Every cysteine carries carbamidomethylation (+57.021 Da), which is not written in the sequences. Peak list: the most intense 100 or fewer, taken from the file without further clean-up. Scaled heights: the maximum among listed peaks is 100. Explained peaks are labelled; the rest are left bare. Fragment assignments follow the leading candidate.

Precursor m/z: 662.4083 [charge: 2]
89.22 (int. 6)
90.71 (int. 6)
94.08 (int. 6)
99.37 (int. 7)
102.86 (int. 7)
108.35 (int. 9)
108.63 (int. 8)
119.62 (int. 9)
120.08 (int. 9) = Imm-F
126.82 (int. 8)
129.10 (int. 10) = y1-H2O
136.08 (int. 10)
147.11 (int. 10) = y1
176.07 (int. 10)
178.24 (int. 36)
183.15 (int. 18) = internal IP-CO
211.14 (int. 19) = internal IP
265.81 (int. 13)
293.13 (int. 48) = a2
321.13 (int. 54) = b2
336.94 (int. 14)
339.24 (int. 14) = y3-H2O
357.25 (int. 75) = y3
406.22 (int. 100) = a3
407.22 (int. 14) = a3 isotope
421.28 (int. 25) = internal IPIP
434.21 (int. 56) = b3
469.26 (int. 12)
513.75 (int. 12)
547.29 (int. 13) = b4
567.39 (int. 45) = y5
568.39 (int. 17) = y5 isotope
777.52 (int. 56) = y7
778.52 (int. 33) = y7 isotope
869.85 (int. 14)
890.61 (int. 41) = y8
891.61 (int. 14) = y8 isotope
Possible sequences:
1. [Acetyl]-MFIIPIPIPLK 85%
Monoisotopic mass: 1322.8036 Da
Mass error: -1.2 ppm
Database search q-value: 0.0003
Residues the ladder does not order: M1-F2, P5-I6, P7-I8, P9-L10

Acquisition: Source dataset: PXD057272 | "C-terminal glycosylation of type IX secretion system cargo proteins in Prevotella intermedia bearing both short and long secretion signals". Taxonomy: Prevotella intermedia ATCC 25611 = DSM 20706. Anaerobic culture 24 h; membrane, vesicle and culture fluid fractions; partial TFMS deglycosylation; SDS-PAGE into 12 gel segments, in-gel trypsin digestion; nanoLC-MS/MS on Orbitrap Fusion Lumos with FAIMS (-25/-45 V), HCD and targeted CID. Sample details: strain: ATCC 25611; medium: brain-heart infusion and tryptic soy broth with hemin, vitamin K and cysteine; time: 24 h growth. The digest was prepared with trypsin. Instrument of acquisition: Orbitrap Fusion Lumos.